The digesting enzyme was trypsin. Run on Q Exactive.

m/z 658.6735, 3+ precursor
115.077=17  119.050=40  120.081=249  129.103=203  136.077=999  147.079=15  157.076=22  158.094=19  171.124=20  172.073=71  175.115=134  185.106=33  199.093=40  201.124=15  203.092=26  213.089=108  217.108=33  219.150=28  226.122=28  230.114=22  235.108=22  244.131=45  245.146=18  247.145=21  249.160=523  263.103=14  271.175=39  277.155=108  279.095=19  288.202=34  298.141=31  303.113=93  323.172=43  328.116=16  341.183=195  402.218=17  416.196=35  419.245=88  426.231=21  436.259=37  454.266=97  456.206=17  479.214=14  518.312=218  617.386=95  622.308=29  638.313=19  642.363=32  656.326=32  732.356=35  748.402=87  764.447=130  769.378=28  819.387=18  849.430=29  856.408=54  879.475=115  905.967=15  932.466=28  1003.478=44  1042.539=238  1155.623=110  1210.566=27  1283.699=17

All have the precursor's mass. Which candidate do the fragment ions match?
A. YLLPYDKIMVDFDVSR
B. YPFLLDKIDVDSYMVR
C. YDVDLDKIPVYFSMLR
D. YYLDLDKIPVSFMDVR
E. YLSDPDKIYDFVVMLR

The answer is E, YLSDPDKIYDFVVMLR. Matched fragment ions of the b and y series: 3 for A, 1 for B, 4 for C, 1 for D and 17 for E.

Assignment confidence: 0.99
Marked peaks: 136.077 = Imm-Y, 249.160 = a2, 120.081 = Imm-F, 1042.539 = y8, 518.312 = y4, 341.183 = internal PDK, 764.447 = y6, 879.475 = y7, 1155.623 = y9, 277.155 = b2, 454.266 = internal PDKI, 617.386 = y5, 419.245 = y3, 748.402 = y12(2+), 244.131 = internal DK, 271.175 = y2-NH3, 732.356 = internal PDKIYD, 288.202 = y2, 642.363 = y10(2+), 849.430 = y14(2+), 932.466 = b8, 769.378 = b13-H2O(2+), 219.150 = internal FV-CO, 1210.566 = b10, 235.108 = internal DF-CO, 247.145 = internal FV, 158.094 = y1-NH3, 279.095 = internal YD, 819.387 = b7, 402.218 = y3-NH3, 456.206 = internal DPDK, 328.116 = internal DPD, 201.124 = internal LS, 905.967 = y15(2+), 263.103 = internal DF, 479.214 = b4